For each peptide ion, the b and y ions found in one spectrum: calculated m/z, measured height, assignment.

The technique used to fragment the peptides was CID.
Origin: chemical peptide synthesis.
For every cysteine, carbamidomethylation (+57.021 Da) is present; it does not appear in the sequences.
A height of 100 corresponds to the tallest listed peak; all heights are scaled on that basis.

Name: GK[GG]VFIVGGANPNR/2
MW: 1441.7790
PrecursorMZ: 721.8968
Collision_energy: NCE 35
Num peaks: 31
300.167 9 b2+
314.662 2 y6++
343.172 2 y7++
386.215 19 y3+
399.235 24 b3+
408.242 2 b7++
449.249 1 y9++
472.272 3 b9++
500.258 22 y4+
522.783 2 y10++
529.293 5 b10++
546.303 17 b4+
571.295 5 y5+
572.317 3 y11++
577.819 2 b11++
628.316 22 y6+
634.841 2 b12++
659.388 47 b5+
685.338 100 y7+
693.386 14 y12++
758.456 57 b6+
784.406 62 y8+
815.477 13 b7+
872.499 5 b8+
897.490 29 y9+
943.536 21 b9+
1044.558 57 y10+
1057.579 20 b10+
1143.627 27 y11+
1154.632 2 b11+
1268.675 3 b12+

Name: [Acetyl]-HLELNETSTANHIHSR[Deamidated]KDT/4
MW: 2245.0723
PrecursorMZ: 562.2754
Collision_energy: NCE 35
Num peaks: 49
180.077 5 b1+
248.793 1 y6+++
260.640 2 y4++
293.161 4 b2+
325.169 2 b5++
363.187 5 y3+
372.685 2 y6++
389.690 8 b6++
393.867 2 y10+++
422.203 46 b3+
427.550 6 y11+++
429.227 4 y7++
440.214 17 b7++
456.560 16 y12+++
463.885 1 b12+++
483.730 6 b8++
490.243 16 y13+++
497.757 4 y8++
501.579 1 b13+++
520.273 2 y4+
533.257 11 y14+++
534.254 6 b9++
535.287 14 b4+
547.266 59 b14+++
554.778 10 y9++
569.772 3 b10++
590.297 18 y10++
607.305 2 y5+
608.966 5 y16+++
640.821 38 y11++
649.330 18 b5+
651.980 3 y17+++
671.336 3 b17+++
684.337 100 y12++
689.675 31 y18+++
695.323 2 b12++
709.679 3 b18+++
734.861 30 y13++
744.363 2 y6+
751.865 1 b13++
778.373 28 b6+
799.382 7 y14++
820.395 1 b14++
856.403 2 y15++
857.448 2 y7+
863.911 4 b15++
879.421 4 b7+
912.945 3 y16++
966.453 1 b8+

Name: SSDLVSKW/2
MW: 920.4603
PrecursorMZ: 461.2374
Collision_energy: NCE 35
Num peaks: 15
175.071 17 b2+
205.097 74 y1+
290.098 32 b3+
333.192 17 y2+
359.193 4 b7++
374.205 8 y6++
403.182 58 b4+
417.721 10 y7++
420.224 94 y3+
502.251 72 b5+
519.293 92 y4+
589.283 26 b6+
632.377 24 y5+
717.378 100 b7+
747.404 46 y6+

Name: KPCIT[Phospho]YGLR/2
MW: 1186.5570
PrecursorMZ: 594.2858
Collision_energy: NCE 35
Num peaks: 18
175.119 5 y1+
226.155 46 b2+
288.203 4 y2+
345.224 20 y3+
386.186 3 b3+
481.712 100 y7++
499.270 19 b4+
507.230 2 b8++
508.288 93 y4+
530.238 47 y8++
680.284 11 b5+
689.302 8 y5+
802.386 12 y6+
843.347 6 b6+
900.369 3 b7+
962.417 38 y7+
1013.453 7 b8+
1059.469 13 y8+

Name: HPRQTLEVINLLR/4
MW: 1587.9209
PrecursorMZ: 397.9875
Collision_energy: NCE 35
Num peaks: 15
175.119 5 y1+
201.147 2 y3++
258.169 10 y4++
288.203 17 y2+
314.711 4 y5++
321.179 3 b8+++
358.873 34 b9+++
401.287 1 y3+
431.730 9 b7++
434.582 10 b11+++
472.277 5 b12+++
481.264 100 b8++
515.330 48 y4+
537.806 32 b9++
594.828 17 b10++

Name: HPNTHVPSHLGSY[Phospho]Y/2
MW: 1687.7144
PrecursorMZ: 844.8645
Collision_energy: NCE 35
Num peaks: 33
392.198 3 b7++
425.111 1 y2+
435.714 4 b8++
453.673 8 y7++
502.200 3 y8++
504.244 3 b9++
512.143 38 y3+
551.734 8 y9++
560.786 15 b10++
569.164 38 y4+
587.268 16 b5+
589.297 11 b11++
620.263 8 y10++
632.813 10 b12++
670.787 6 y11++
682.248 19 y5+
686.337 78 b6+
727.809 47 y12++
754.328 38 b13++
776.335 86 y13++
783.390 20 b7+
819.307 14 y6+
906.339 9 y7+
1003.392 100 y8+
1007.481 12 b9+
1102.460 31 y9+
1120.565 17 b10+
1177.586 5 b11+
1239.519 2 y10+
1264.618 5 b12+
1340.567 17 y11+
1454.610 62 y12+
1551.663 3 y13+

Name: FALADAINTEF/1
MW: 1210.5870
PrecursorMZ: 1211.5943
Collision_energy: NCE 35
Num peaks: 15
396.177 1 y3+
403.234 6 b4+
510.219 3 y4+
518.261 15 b5+
589.298 35 b6+
623.304 6 y5+
694.341 4 y6+
702.382 74 b7+
809.368 4 y7+
816.425 30 b8+
880.405 8 y8+
917.473 50 b9+
993.489 16 y9+
1046.515 100 b10+
1064.526 5 y10+

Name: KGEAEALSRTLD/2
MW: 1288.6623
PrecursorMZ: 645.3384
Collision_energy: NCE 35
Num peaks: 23
186.124 1 b2+
247.129 1 y2+
315.166 7 b3+
386.203 10 b4+
471.754 15 b9++
488.259 1 y9++
504.278 19 y4+
515.246 19 b5+
522.278 33 b10++
552.780 1 y10++
578.820 100 b11++
586.283 13 b6+
591.310 52 y5+
699.367 21 b7+
704.394 41 y6+
775.431 78 y7+
786.399 7 b8+
904.473 41 y8+
942.500 7 b9+
975.511 43 y9+
1043.548 2 b10+
1104.553 18 y10+
1161.575 89 y11+

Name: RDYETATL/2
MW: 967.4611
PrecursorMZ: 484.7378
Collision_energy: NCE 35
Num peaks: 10
233.150 32 y2+
304.187 4 y3+
368.667 5 b6++
405.234 17 y4+
419.190 100 b7++
435.199 2 b3+
564.241 9 b4+
665.289 10 b5+
736.326 67 b6+
837.374 63 b7+

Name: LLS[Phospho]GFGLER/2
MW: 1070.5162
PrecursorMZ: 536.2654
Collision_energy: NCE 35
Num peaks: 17
175.119 6 y1+
227.175 30 b2+
304.162 12 y2+
394.174 27 b3+
417.246 6 y3+
423.181 12 y7++
451.195 2 b4+
474.267 61 y4+
479.723 24 y8++
598.264 9 b5+
621.336 15 y5+
655.285 1 b6+
678.357 39 y6+
768.369 1 b7+
845.355 100 y7+
897.412 3 b8+
958.439 4 y8+

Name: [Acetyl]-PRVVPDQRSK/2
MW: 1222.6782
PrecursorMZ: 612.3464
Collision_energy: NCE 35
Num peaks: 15
296.172 4 b2+
390.246 17 y3+
395.240 2 b3+
494.309 9 b4+
495.778 6 b8++
518.305 80 y4+
539.294 11 b9++
542.815 2 y9++
591.361 11 b5+
633.331 2 y5+
706.388 100 b6+
730.384 6 y6+
829.453 2 y7+
834.447 2 b7+
928.521 2 y8+

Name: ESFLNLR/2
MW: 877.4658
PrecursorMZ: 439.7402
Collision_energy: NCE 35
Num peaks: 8
175.119 14 y1+
217.082 2 b2+
288.203 60 y2+
331.703 19 y5++
375.219 5 y6++
402.246 100 y3+
515.330 23 y4+
662.398 9 y5+

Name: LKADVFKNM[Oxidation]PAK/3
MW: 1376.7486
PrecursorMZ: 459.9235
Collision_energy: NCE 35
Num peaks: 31
147.113 13 y1+
157.115 3 b3++
214.629 1 b4++
218.150 6 y2+
231.623 3 y4++
242.186 19 b2+
264.163 1 b5++
288.644 6 y5++
313.223 3 b3+
315.203 84 y3+
337.697 6 b6++
352.692 30 y6++
401.745 6 b7++
426.226 70 y7++
428.250 62 b4+
462.238 3 y4+
475.760 61 y8++
527.319 47 b5+
532.284 53 b9++
533.273 15 y9++
568.792 78 y10++
576.281 82 y5+
580.810 20 b10++
616.329 54 b11++
632.840 100 y11++
674.387 28 b6+
704.376 45 y6+
802.482 2 b7+
851.444 7 y7+
916.525 2 b8+
950.513 2 y8+

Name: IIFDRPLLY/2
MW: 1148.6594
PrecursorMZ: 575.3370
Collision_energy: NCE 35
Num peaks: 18
182.081 5 y1+
227.175 22 b2+
295.165 7 y2+
374.244 3 b3+
428.258 3 b7++
462.253 5 y7++
484.800 24 b8++
489.271 2 b4+
505.302 8 y4+
518.795 2 y8++
645.372 9 b5+
661.403 4 y5+
742.425 4 b6+
776.430 10 y6+
855.509 15 b7+
923.499 100 y7+
968.593 19 b8+
1036.583 2 y8+